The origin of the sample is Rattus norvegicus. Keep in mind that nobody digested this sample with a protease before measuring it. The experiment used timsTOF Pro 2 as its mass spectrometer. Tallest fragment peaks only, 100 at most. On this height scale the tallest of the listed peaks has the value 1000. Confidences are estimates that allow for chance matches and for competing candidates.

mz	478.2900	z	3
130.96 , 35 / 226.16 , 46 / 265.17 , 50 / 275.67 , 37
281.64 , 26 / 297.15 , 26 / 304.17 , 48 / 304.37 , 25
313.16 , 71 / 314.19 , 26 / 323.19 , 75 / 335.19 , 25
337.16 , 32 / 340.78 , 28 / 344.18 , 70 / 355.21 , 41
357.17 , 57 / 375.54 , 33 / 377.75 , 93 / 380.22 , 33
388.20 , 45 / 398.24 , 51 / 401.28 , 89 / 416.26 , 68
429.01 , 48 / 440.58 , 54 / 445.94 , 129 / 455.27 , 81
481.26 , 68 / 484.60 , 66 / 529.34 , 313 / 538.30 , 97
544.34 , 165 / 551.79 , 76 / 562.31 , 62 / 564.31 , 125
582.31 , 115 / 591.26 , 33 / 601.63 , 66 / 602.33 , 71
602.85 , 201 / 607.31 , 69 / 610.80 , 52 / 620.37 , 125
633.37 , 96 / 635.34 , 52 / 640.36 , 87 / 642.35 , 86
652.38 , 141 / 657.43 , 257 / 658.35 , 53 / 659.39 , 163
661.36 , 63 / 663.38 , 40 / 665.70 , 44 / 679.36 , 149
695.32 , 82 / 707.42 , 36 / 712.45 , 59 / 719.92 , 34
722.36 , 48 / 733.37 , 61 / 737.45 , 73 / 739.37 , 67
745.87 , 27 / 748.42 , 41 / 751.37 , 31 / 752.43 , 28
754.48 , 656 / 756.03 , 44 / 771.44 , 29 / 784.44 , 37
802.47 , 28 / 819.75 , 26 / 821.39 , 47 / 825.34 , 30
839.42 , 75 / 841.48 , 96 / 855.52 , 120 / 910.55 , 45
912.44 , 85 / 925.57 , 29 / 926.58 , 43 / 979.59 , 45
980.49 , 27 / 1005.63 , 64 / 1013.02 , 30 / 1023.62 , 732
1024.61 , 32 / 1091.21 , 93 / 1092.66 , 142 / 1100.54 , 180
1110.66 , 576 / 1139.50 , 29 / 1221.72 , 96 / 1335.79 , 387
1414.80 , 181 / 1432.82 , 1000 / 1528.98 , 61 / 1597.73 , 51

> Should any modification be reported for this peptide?
No, none to report.

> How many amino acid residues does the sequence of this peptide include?
A total of 13 residues.

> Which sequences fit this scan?
1) PPKSPATPKQLRL, probability 0.99

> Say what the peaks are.
y4^2 265.17, b3 323.19, internal SPAT 357.17, y6^2 377.75, internal QLR 398.24, y3 401.28, y12^3 445.94, y8-NH3^2 455.27, y4 529.34, b11-H2O^2 564.31, internal PKSPAT 582.31, y5 657.43, y12-H2O^2 659.39, b7-H2O 661.36, b7 679.36, y6-NH3 737.45, y6 754.48, y7 855.52, y8 926.58, y9-H2O 1005.63, y9 1023.62, y9 isotope 1024.61, y10-H2O 1092.66, y10 1110.66, y11-NH3 1221.72, y12 1335.79